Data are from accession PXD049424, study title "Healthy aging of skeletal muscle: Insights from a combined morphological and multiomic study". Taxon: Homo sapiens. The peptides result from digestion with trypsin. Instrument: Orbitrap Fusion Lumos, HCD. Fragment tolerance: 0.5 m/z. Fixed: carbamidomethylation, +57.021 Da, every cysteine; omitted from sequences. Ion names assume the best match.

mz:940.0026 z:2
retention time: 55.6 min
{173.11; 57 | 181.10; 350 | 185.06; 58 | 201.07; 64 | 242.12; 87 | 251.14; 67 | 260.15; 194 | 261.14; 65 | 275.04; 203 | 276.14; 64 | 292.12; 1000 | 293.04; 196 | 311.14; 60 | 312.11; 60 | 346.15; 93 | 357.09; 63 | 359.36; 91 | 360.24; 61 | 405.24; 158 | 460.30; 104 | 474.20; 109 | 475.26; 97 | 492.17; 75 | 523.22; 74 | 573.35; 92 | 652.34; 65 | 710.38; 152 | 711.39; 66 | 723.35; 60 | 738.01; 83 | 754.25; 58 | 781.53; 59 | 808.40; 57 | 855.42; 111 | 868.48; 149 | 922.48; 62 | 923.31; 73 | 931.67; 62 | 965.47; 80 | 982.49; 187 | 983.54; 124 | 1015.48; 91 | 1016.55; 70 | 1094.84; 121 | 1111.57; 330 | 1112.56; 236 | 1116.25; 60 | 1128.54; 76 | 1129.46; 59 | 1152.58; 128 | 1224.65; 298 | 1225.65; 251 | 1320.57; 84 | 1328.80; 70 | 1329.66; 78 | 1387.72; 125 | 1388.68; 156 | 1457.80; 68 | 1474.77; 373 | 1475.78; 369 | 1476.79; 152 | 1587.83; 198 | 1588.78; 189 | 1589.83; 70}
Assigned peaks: y2 260.15, y3 359.36, y4 460.30, y5 573.35, y6 710.38, y7 781.53, y8 868.48, y9 982.49, y10 1111.57, y11 1224.65, y12 1387.72, y13 1474.77, y13²⁺ 738.01, y14 1587.83, b2 292.12, b3 405.24, b4 492.17, y2-H2O 242.12, y9-NH3 965.47, y13-NH3 1457.80, b2-NH3 275.04, b4-H2O 474.20, b10-NH3 1152.58, y6 iso1 711.39, y9 iso1 983.54, y10 iso1 1112.56, y11 iso1 1225.65, y13 iso1 1475.78, y14 iso1 1588.78
Peptide call: YQISYLENSAHLTVLK 99%
PTMs: none
Elemental formula: C86H135N21O26
Calculated mass: 1877.9887 Da
Precursor mass error: +1.0 ppm
Matched intensity: 65%
Bond coverage: 13 of 15
Source protein: Titin (TTN, Q8WZ42)
Residues: 9126-9141
Species: Homo sapiens
Measured neutral mass: 1877.991 Da
Residues the ladder does not order: Y1-Q2, L15-K16